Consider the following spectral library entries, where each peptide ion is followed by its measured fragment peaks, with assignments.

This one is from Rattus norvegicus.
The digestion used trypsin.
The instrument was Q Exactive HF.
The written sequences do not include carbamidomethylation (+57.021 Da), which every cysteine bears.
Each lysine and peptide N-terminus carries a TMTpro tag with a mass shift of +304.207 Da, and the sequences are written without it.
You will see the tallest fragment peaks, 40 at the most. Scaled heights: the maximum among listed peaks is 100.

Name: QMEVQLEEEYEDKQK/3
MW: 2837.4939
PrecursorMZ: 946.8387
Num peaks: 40
230.170 10
233.180 7
305.214 10 cleaved tag
388.288 5
433.273 14 b1
451.320 14 y1
564.314 6 b2
579.378 6 y2
693.356 21 b3
792.423 18 b4
817.547 9
851.545 7
920.483 19 b5
1011.680 18 y3
1033.567 10 b6
1077.728 8
1126.708 9 y4
1162.610 7 b7
1255.750 7 y5
1291.654 5 b8
1418.815 9 y6
1420.697 5 b9
1547.857 5 y7
1676.898 7 y8
1733.130 12
1737.141 20
1805.943 5 y9
1827.830 6 b12
1893.261 82
1919.029 5 y10
2260.131 5 b13
2389.194 7 y14-NH3
2407.228 7
2534.297 5
2609.342 7
2661.351 29
2678.368 55
2681.378 79
2821.489 11
2838.510 100 precursor
Est. probability: 0.99